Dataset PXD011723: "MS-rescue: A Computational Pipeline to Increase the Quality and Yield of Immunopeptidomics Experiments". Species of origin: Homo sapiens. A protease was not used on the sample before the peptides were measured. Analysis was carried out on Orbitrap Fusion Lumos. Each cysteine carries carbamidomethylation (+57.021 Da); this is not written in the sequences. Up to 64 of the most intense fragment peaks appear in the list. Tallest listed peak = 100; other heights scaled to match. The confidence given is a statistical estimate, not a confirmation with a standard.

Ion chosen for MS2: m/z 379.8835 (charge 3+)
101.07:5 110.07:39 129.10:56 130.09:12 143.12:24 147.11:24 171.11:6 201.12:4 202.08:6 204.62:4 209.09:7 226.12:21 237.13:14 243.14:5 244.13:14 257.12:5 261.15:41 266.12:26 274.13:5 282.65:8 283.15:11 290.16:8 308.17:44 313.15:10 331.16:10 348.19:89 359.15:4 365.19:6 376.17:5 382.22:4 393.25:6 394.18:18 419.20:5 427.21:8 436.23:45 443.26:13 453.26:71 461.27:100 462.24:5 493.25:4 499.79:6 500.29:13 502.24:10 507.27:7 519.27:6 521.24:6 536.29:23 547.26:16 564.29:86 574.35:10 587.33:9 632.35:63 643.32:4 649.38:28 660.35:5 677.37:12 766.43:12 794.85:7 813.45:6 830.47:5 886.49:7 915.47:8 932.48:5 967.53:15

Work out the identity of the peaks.
147.11 -> y1, 261.15 -> y2, 348.19 -> y3, 461.27 -> y4, 574.35 -> y5, 830.47 -> y7, 967.53 -> y8, 171.11 -> b2, 308.17 -> b3, 436.23 -> b4, 564.29 -> b5, 282.65 -> b5(2+), 677.37 -> b6, 129.10 -> y1-H2O, 130.09 -> y1-NH3, 243.14 -> y2-H2O, 244.13 -> y2-NH3, 331.16 -> y3-NH3, 443.26 -> y4-H2O, 813.45 -> y7-NH3, 290.16 -> b3-H2O, 419.20 -> b4-NH3, 547.26 -> b5-NH3, 274.13 -> b5-NH3(2+), 660.35 -> b6-NH3, 143.12 -> a2, 536.29 -> a5, 649.38 -> a6, 201.12 -> int(LS), 202.08 -> int(SN), 237.13 -> int(VH), 257.12 -> int(QQ), 266.12 -> int(HQ), 365.19 -> int(VHQ), 394.18 -> int(HQQ), 493.25 -> int(VHQQ), 507.27 -> int(HQQI), 101.07 -> imm Q, 110.07 -> imm H

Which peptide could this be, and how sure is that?
1) AVHQQILSNK (0.99)

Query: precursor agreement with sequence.
Theoretical m/z 379.8840; mass error -1.3 ppm.

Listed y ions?
y1, y2, y3, y4, y5, y7 and y8.

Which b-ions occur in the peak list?
b2, b3, b4, b5 and b6.